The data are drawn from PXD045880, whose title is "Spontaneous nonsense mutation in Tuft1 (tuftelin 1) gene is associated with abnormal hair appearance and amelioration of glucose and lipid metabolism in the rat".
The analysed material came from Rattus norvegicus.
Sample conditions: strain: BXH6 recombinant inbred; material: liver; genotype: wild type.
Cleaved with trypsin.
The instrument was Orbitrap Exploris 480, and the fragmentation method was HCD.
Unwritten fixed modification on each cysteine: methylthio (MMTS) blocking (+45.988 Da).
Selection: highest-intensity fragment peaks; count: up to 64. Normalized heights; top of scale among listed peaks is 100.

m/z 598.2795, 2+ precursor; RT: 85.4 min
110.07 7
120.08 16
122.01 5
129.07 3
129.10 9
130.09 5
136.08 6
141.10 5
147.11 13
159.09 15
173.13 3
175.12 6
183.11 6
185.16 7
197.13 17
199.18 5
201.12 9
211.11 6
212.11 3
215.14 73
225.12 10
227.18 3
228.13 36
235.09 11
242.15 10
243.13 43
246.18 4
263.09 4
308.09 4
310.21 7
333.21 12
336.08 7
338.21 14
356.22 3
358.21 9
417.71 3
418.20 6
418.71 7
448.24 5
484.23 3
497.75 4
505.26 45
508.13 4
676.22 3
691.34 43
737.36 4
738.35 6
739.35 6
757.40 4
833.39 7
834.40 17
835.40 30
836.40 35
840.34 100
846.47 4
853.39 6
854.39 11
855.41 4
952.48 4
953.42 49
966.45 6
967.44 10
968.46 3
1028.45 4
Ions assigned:
y1	147.11
y2	246.18
y3	333.21
y4	448.24
y5	505.26
y6	691.34
y7	840.34
y8	953.42
b2	243.13
b3	356.22
y1-H2O	129.10
y1-NH3	130.09
b2-H2O	225.12
b3-H2O	338.21
a2	215.14
internal LI-CO	199.18
internal LI	227.18
internal IC-CO	235.09
internal IC	263.09
internal CW-CO	308.09
internal CW	336.08
internal CWGD	508.13
Imm-W	159.09
Match: ELICWGDSVK
How sure: very high, 99%
Other contenders: none found
Mods: only the fixed ones
Molecular formula: C52H82N12O16S2
Precursor error: +2.6 ppm
Explained intensity: 58%
Cleavages seen: 8 of 9
From protein: Glycogen debranching enzyme (Agl, A6HVA9)
Location: 483-492